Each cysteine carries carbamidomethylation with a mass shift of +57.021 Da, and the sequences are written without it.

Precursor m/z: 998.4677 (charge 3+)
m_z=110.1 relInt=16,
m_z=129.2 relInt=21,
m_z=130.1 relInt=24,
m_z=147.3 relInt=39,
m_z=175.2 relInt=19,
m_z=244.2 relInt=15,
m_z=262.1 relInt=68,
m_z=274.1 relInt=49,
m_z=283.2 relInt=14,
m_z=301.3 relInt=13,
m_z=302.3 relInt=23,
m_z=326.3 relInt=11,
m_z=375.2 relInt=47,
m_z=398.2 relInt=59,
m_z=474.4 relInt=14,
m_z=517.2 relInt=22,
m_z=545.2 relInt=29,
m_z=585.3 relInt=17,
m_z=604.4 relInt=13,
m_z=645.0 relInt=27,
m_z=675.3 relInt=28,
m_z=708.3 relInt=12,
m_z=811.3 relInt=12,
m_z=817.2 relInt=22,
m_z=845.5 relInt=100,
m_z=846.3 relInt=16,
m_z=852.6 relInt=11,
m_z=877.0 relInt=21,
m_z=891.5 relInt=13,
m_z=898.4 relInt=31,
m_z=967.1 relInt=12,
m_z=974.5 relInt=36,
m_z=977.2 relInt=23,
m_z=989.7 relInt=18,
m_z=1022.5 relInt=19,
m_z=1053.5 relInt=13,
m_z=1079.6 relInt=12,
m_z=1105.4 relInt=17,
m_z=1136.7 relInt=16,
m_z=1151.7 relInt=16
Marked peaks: [(110.1, "imm(H)"), (175.2, "y_1"), (274.1, "y_2"), (375.2, "y_6^2"), (517.2, "y_15^3"), (585.3, "y_5"), (604.4, "y_11^2"), (845.5, "y_7"), (846.3, "y_7 isotope"), (898.4, "y_25^3 or a_8"), (1079.6, "y_9"), (1136.7, "y_10")]
Rank 1: DWSGSYETAHYM(ox)LGTAAGPHPYPTIVR 0.90
Modifications: oxidation on M12 | Theoretical neutral mass: 2992.3814 Da | Measured neutral mass: 2992.381 Da | Residues the ladder does not order: D1-M12, L13-A16, P19-H20, P23-I25

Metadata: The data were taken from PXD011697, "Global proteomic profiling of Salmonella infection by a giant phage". Species: Salmonella phage SPN3US. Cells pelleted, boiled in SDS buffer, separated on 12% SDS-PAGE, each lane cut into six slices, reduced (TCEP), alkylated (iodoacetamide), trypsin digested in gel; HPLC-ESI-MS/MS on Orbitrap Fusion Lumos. Experimental condition: material: cells; medium: M9CA medium with glucose. The proteins had been digested by trypsin. Instrument for these spectra: Orbitrap Fusion Lumos. Expect fragment mass errors of up to 0.5 m/z.